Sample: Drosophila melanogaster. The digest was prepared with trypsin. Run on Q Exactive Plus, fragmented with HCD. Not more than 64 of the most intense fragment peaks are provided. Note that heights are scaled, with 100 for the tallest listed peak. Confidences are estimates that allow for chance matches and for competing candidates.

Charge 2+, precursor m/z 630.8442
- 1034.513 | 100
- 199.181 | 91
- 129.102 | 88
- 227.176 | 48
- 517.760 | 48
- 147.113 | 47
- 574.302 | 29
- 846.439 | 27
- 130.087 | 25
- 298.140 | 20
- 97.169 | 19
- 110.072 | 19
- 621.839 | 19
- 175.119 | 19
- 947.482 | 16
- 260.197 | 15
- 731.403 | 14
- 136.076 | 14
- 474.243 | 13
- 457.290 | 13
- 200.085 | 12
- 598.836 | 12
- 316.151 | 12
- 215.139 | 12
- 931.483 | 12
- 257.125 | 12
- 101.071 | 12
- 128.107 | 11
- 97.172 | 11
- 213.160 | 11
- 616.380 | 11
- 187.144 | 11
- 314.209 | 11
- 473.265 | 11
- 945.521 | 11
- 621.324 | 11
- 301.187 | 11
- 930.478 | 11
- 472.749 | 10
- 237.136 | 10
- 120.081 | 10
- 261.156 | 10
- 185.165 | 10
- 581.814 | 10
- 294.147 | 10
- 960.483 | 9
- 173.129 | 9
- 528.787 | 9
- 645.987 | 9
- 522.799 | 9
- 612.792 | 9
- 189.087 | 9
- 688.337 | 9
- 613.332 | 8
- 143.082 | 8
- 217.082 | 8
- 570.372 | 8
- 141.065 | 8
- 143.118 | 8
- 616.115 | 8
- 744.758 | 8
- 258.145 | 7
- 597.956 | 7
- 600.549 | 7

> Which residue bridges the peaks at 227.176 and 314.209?
The gap is 87.033, which matches serine (S), residue mass 87.032.

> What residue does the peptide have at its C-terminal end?
Lysine (K)

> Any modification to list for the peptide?
No modifications to list.

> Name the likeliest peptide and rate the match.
{"LLSTDDAERLK": 0.99}

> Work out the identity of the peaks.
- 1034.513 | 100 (y9)
- 199.181 | 91 (a2)
- 129.102 | 88 (y1-H2O)
- 227.176 | 48 (b2)
- 517.760 | 48 (y9++)
- 147.113 | 47 (y1)
- 574.302 | 29 (y10++)
- 846.439 | 27 (y7)
- 130.087 | 25 (y1-NH3)
- 298.140 | 20 (?)
- 97.169 | 19 (?)
- 110.072 | 19 (?)
- 621.839 | 19 (p-H2O++)
- 175.119 | 19 (?)
- 947.482 | 16 (y8)
- 260.197 | 15 (y2)
- 731.403 | 14 (y6)
- 136.076 | 14 (?)
- 474.243 | 13 (y8++)
- 457.290 | 13 (?)
- 200.085 | 12 (?)
- 598.836 | 12 (?)
- 316.151 | 12 (?)
- 215.139 | 12 (?)
- 931.483 | 12 (?)
- 257.125 | 12 (?)
- 101.071 | 12 (?)
- 128.107 | 11 (?)
- 97.172 | 11 (?)
- 213.160 | 11 (?)
- 616.380 | 11 (y5)
- 187.144 | 11 (?)
- 314.209 | 11 (b3)
- 473.265 | 11 (?)
- 945.521 | 11 (?)
- 621.324 | 11 (?)
- 301.187 | 11 (?)
- 930.478 | 11 (?)
- 472.749 | 10 (?)
- 237.136 | 10 (?)
- 120.081 | 10 (?)
- 261.156 | 10 (?)
- 185.165 | 10 (?)
- 581.814 | 10 (?)
- 294.147 | 10 (?)
- 960.483 | 9 (?)
- 173.129 | 9 (?)
- 528.787 | 9 (?)
- 645.987 | 9 (?)
- 522.799 | 9 (?)
- 612.792 | 9 (?)
- 189.087 | 9 (internal ST)
- 688.337 | 9 (?)
- 613.332 | 8 (?)
- 143.082 | 8 (?)
- 217.082 | 8 (internal TD)
- 570.372 | 8 (?)
- 141.065 | 8 (?)
- 143.118 | 8 (?)
- 616.115 | 8 (?)
- 744.758 | 8 (?)
- 258.145 | 7 (?)
- 597.956 | 7 (?)
- 600.549 | 7 (?)